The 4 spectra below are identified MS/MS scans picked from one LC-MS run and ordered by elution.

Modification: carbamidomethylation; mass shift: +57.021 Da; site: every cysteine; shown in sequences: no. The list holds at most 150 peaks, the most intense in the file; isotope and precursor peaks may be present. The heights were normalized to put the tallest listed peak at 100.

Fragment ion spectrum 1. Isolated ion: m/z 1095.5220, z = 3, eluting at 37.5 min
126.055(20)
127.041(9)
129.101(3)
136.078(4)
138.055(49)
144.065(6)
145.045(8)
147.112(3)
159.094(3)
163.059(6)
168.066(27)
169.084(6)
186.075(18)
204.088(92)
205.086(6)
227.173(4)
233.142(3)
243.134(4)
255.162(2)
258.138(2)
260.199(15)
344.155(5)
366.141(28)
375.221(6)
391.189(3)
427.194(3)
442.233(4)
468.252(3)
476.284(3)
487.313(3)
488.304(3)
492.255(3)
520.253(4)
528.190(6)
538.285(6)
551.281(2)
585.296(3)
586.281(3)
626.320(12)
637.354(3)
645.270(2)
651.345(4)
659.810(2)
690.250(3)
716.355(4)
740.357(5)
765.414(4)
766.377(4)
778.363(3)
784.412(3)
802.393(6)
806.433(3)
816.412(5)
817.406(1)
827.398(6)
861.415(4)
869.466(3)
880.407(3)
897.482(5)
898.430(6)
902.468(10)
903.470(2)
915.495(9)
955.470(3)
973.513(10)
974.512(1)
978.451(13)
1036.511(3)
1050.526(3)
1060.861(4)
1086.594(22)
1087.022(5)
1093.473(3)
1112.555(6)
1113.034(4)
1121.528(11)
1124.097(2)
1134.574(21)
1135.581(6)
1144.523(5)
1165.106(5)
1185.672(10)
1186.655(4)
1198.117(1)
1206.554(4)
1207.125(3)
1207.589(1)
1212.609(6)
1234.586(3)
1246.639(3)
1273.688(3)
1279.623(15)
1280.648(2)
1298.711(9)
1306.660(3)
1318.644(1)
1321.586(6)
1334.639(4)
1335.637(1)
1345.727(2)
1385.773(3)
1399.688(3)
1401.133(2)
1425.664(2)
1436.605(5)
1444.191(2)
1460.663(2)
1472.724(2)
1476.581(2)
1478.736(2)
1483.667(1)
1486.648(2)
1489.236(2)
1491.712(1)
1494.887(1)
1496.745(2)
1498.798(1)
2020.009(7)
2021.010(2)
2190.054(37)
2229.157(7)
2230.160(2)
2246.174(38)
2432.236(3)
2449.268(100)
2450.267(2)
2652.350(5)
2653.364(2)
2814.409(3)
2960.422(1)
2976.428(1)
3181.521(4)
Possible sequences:
1) LLNYNNESLVLAHQVYDIK carrying about 1038 Da of N-glycan of unsettled composition 0.90
Fragment matches: y1+ at 147.112 | y2+ at 260.199 | y3+ at 375.221 | y4+ at 538.285 | y5+ at 637.354 | y6+ at 765.414 | y7+ at 902.468 | y8+ at 973.513 | y9+ at 1086.594 | y10+ at 1185.672 | y12+ at 1385.773 | y17+ at 2020.009 | b2+ at 227.173 | b7+ at 861.415 | b11+ at 1273.688 | b18++ at 1050.526 | y1-H2O+ at 129.101 | y14-NH3++ at 806.433 | HexNAc fragment oxonium at 138.055 | HexNAc fragment oxonium at 144.065 | HexNAc-2H2O oxonium at 168.066 | HexNAc-H2O oxonium at 186.075 | HexNAc oxonium at 204.088 | HexHexNAc oxonium at 366.141 | Hex2HexNAc oxonium at 528.190 | Y2+Fuc++ at 1399.688 | Y0+ at 2246.174 | Y1+ at 2449.268 | Y2+ at 2652.350 | Y3+ at 2814.409 | immonium Y at 136.078 | y7+ isotope at 903.470 | y8+ isotope at 974.512 | y17+ isotope at 2021.010 | Y1+ isotope at 2450.267 | Y2+ isotope at 2653.364

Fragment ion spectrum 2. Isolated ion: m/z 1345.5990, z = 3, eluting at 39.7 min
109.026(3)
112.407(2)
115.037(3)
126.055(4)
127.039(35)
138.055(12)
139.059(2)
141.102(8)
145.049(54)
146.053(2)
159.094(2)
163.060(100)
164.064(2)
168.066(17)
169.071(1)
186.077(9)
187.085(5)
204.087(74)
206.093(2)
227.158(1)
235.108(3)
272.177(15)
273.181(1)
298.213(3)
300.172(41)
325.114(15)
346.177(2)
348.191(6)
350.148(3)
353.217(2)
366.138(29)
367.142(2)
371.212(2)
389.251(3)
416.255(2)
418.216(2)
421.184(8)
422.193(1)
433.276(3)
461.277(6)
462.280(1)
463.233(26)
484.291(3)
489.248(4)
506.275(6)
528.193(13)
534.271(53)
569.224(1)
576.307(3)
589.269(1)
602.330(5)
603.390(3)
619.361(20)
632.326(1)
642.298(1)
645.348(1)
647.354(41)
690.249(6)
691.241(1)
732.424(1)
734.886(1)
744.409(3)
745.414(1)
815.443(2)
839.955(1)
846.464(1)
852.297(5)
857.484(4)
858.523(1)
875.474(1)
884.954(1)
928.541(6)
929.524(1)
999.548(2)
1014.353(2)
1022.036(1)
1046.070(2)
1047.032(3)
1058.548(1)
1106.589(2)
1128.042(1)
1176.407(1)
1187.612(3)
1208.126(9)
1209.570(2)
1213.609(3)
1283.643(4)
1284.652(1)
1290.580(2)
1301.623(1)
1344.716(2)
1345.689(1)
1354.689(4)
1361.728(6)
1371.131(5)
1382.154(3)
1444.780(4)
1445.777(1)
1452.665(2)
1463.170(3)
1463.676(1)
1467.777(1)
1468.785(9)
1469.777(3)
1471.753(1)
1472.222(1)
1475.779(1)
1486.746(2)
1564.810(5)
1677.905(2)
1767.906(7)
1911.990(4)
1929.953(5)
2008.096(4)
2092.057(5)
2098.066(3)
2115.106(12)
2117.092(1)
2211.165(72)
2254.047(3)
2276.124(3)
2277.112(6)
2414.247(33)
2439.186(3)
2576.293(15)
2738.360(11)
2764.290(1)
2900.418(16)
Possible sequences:
1) LWYALPIAAYN[+2026.6870]ETINKK 0.90
Fragment matches: y3+ at 389.251 | y5+ at 603.390 | y6+ at 732.424 | y10++ at 576.307 | y12+ at 1361.728 | b2+ at 300.172 | b3+ at 463.233 | b4+ at 534.271 | b5+ at 647.354 | b6+ at 744.409 | b7+ at 857.484 | b8+ at 928.541 | a2+ at 272.177 | a4+ at 506.275 | a5+ at 619.361 | HexNAc fragment oxonium at 138.055 | HexNAc-2H2O oxonium at 168.066 | HexNAc-H2O oxonium at 186.077 | HexNAc oxonium at 204.087 | HexHexNAc oxonium at 366.138 | Hex2HexNAc oxonium at 528.193 | Y0+ at 2008.096 | Y1+ at 2211.165 | Y2+ at 2414.247 | Y3+ at 2576.293 | Y4+ at 2738.360 | Y5+ at 2900.418 | int. YA at 235.108 | int. YAL at 348.191 | int. WY at 350.148 | int. PIAA at 353.217 | int. WYA at 421.184 | immonium W at 159.094 | HexNAc fragment oxonium isotope at 139.059 | HexNAc-2H2O oxonium isotope at 169.071 | a2+ isotope at 273.181 | HexHexNAc oxonium isotope at 367.142 | b6+ isotope at 745.414

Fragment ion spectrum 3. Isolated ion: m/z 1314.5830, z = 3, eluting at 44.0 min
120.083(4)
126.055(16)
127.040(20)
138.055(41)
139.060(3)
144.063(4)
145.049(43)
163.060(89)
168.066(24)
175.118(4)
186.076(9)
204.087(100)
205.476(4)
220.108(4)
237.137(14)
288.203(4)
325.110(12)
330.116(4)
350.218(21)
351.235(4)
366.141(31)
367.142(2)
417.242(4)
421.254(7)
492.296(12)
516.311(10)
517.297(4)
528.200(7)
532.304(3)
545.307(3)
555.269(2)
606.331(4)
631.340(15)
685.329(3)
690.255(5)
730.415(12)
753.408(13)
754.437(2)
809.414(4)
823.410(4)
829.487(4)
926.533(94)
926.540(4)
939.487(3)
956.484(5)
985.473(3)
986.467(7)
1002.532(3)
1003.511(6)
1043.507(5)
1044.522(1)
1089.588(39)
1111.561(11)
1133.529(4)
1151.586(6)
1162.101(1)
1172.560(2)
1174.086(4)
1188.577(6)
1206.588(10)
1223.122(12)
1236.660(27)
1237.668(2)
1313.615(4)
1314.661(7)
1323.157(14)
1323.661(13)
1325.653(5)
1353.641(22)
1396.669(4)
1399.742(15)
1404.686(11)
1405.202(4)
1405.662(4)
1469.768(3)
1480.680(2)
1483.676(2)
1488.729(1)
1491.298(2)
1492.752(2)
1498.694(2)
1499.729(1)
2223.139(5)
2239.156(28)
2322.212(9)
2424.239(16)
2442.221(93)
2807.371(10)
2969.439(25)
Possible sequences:
1) VHLAAN[+1702.5813]FSYFYPVVDVELR 0.90
Fragment matches: y1+ at 175.118 | y2+ at 288.203 | y3+ at 417.242 | y4+ at 516.311 | y5+ at 631.340 | y6+ at 730.415 | y7+ at 829.487 | y8+ at 926.533 | y9+ at 1089.588 | y9++ at 545.307 | y10+ at 1236.660 | y11+ at 1399.742 | b2+ at 237.137 | b3+ at 350.218 | b4+ at 421.254 | b5+ at 492.296 | b6+ at 606.331 | b7+ at 753.408 | b9+ at 1003.511 | b8-NH3+ at 823.410 | b9-H2O+ at 985.473 | b9-NH3+ at 986.467 | b10-NH3+ at 1133.529 | b13-NH3+ at 1492.752 | HexNAc fragment oxonium at 138.055 | HexNAc fragment oxonium at 144.063 | HexNAc-2H2O oxonium at 168.066 | HexNAc-H2O oxonium at 186.076 | HexNAc oxonium at 204.087 | HexHexNAc oxonium at 366.141 | Hex2HexNAc oxonium at 528.200 | Y2++ at 1323.157 | Y0+ at 2239.156 | Y1+ at 2442.221 | Y3+ at 2807.371 | Y4+ at 2969.439 | immonium F at 120.083 | HexHexNAc oxonium isotope at 367.142 | y10+ isotope at 1237.668 | Y2++ isotope at 1323.661

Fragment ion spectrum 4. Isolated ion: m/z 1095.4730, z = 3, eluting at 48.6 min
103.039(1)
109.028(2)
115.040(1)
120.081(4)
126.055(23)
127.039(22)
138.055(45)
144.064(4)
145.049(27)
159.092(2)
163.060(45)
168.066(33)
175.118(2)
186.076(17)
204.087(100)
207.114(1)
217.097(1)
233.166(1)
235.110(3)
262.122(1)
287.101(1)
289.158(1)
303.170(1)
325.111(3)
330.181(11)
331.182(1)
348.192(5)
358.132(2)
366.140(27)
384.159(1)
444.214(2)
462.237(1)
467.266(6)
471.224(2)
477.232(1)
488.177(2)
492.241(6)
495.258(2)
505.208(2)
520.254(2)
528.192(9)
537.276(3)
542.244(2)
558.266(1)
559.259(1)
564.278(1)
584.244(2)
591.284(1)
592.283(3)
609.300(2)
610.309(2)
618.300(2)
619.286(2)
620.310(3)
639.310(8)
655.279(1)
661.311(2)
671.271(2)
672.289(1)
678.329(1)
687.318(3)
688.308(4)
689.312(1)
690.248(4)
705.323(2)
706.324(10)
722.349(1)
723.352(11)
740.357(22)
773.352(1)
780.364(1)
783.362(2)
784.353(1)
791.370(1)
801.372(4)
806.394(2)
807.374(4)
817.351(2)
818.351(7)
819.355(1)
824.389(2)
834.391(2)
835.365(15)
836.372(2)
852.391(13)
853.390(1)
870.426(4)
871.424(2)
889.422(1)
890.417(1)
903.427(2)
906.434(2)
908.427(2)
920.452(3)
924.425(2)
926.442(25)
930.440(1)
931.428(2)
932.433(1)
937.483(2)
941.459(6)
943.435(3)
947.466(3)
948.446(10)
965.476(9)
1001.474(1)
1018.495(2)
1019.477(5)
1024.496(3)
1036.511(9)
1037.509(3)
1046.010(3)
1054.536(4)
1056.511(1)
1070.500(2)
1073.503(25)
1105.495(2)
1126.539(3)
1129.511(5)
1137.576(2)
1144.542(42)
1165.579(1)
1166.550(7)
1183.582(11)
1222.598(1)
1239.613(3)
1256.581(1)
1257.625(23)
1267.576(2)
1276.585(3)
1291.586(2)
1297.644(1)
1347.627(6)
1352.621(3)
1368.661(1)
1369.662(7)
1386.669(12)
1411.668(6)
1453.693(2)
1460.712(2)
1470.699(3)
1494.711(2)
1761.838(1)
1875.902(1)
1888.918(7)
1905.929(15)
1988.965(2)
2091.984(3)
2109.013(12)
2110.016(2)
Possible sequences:
1) FSLFNNEIAFWTFN[+1378.4757]R 0.90
Fragment matches: y1+ at 175.118 | y4+ at 537.276 | y6+ at 870.426 | y7+ at 941.459 | y8+ at 1054.536 | y11+ at 1411.668 | b2+ at 235.110 | b3+ at 348.192 | b4+ at 495.258 | b5+ at 609.300 | b6+ at 723.352 | b7+ at 852.391 | b8+ at 965.476 | b9+ at 1036.511 | b10+ at 1183.582 | b11+ at 1369.662 | b12+ at 1470.699 | y4-NH3+ at 520.254 | y7-NH3+ at 924.425 | b3-H2O+ at 330.181 | b5-NH3+ at 592.283 | b6-H2O+ at 705.323 | b6-NH3+ at 706.324 | b7-H2O+ at 834.391 | b7-NH3+ at 835.365 | b8-H2O+ at 947.466 | b8-NH3+ at 948.446 | b9-H2O+ at 1018.495 | b9-NH3+ at 1019.477 | b10-NH3+ at 1166.550 | b11-NH3+ at 1352.621 | b12-NH3+ at 1453.693 | a4+ at 467.266 | a7+ at 824.389 | a8+ at 937.483 | HexNAc fragment oxonium at 138.055 | HexNAc fragment oxonium at 144.064 | HexNAc-2H2O oxonium at 168.066 | HexNAc-H2O oxonium at 186.076 | HexNAc oxonium at 204.087 | HexHexNAc oxonium at 366.140 | Hex2HexNAc oxonium at 528.192 | Y0+ at 1905.929 | Y1+ at 2109.013 | int. SLFN at 462.237 | int. FNNE at 505.208 | immonium F at 120.081 | immonium W at 159.092 | b3-H2O+ isotope at 331.182 | b7-NH3+ isotope at 836.372 | b7+ isotope at 853.390 | y6+ isotope at 871.424 | b9+ isotope at 1037.509 | Y1+ isotope at 2110.016

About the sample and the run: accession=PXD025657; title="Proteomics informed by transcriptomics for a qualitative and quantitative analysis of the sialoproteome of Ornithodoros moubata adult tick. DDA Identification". Sample: Ornithodoros moubata. Saliva of adult Ornithodoros moubata ticks was analysed separately for females and males to characterise the salivary proteome. Three biological replicate saliva pools per sex were run by label-free DDA LC-MS/MS. The sample: material: saliva; time: adult. Enzyme used for proteolysis: trypsin. Source instrument: TripleTOF 6600.